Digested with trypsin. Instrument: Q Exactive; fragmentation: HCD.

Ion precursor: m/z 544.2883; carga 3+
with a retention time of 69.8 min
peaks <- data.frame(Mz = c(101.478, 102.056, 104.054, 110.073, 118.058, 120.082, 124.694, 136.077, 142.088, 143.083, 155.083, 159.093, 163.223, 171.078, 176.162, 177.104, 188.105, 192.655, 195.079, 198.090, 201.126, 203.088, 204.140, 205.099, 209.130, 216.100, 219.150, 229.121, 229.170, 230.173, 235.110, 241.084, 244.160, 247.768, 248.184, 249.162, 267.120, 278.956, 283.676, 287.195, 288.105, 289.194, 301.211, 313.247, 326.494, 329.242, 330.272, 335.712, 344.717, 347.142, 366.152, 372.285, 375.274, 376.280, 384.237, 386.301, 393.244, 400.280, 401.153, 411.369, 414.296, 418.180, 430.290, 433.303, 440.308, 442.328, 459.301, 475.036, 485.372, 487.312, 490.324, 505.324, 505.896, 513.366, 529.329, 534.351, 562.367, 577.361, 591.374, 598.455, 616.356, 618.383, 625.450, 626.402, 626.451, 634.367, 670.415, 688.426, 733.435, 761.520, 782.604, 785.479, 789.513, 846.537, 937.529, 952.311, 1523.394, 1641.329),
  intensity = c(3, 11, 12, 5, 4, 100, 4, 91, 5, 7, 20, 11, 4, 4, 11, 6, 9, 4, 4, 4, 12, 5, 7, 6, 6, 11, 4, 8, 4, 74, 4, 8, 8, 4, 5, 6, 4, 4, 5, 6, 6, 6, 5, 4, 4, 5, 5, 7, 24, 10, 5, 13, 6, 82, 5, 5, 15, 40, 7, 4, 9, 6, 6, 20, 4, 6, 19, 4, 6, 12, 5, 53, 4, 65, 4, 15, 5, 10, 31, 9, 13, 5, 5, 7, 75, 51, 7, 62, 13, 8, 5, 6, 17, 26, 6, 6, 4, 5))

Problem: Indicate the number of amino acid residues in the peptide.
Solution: 12 residues long.

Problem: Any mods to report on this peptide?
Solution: Yes, record a TMT 6/10/11-plex tag on K12.

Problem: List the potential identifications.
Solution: NTMAYIGFVEEK[TMT6plex]
ID confidence: 99%

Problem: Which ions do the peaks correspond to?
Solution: 102.056 is Imm-E | 104.054 is Imm-M | 120.082 is Imm-F | 136.077 is Imm-Y | 188.105 is a2 | 198.090 is b2-H2O | 216.100 is b2 | 230.173 is intact tag | 244.160 is y2-H2O++ | 347.142 is b3 | 366.152 is int MAY | 376.280 is y1 | 401.153 is b4-NH3 | 418.180 is b4 | 487.312 is y2-H2O | 505.324 is y2 | 616.356 is y3-H2O | 634.367 is y3 | 733.435 is y4 | 937.529 is y6

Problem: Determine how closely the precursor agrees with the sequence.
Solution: The mass error is +9.5 ppm, as the calculated m/z is 544.2831.